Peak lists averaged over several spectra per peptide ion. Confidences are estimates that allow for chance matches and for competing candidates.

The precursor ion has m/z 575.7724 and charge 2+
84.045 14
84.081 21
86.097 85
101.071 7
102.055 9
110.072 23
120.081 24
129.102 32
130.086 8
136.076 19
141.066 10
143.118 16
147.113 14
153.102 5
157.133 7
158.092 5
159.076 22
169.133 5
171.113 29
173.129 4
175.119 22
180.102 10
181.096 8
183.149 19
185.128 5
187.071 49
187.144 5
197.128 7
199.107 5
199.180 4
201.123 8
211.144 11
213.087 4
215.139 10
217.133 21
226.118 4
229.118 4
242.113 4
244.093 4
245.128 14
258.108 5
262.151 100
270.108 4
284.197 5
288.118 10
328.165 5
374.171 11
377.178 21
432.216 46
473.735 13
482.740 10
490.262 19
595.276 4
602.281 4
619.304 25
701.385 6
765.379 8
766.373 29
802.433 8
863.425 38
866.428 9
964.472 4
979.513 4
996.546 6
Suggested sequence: GETPFEIN(deam)SR [0.99]
Modified residues: deamidation on N8
Elemental formula: C49H75N13O19
Theoretical neutral mass: 1149.5302 Da
Matched intensity: 67%
Labelled peaks:
84.045 14 imm. E-18
84.081 21 ?
86.097 85 imm. L/I
101.071 7 ?
102.055 9 imm. E
110.072 23 ?
120.081 24 imm. F
129.102 32 ?
130.086 8 ?
136.076 19 ?
141.066 10 ?
143.118 16 ?
147.113 14 ?
153.102 5 ?
157.133 7 ?
158.092 5 y1-17
159.076 22 a2
169.133 5 ?
171.113 29 internal TP-28
173.129 4 ?
175.119 22 y1
180.102 10 ?
181.096 8 internal TP-18
183.149 19 ?
185.128 5 ?
187.071 49 b2
187.144 5 ?
197.128 7 ?
199.107 5 internal TP
199.180 4 ?
201.123 8 internal IN(deam)-28
211.144 11 ?
213.087 4 ?
215.139 10 ?
217.133 21 internal PF-28
226.118 4 ?
229.118 4 internal IN(deam)
242.113 4 ?
244.093 4 ?
245.128 14 internal PF
258.108 5 ?
262.151 100 y2
270.108 4 b3-18
284.197 5 ?
288.118 10 b3
328.165 5 ?
374.171 11 internal PFE
377.178 21 y3
432.216 46 y7^2
473.735 13 y8-18^2
482.740 10 y8^2
490.262 19 y4
595.276 4 ?
602.281 4 y5-17
619.304 25 y5
701.385 6 ?
765.379 8 ?
766.373 29 y6
802.433 8 ?
863.425 38 y7
866.428 9 ?
964.472 4 y8
979.513 4 ?
996.546 6 ?

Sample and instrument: Sample: Escherichia coli. Method used for fragmentation: HCD.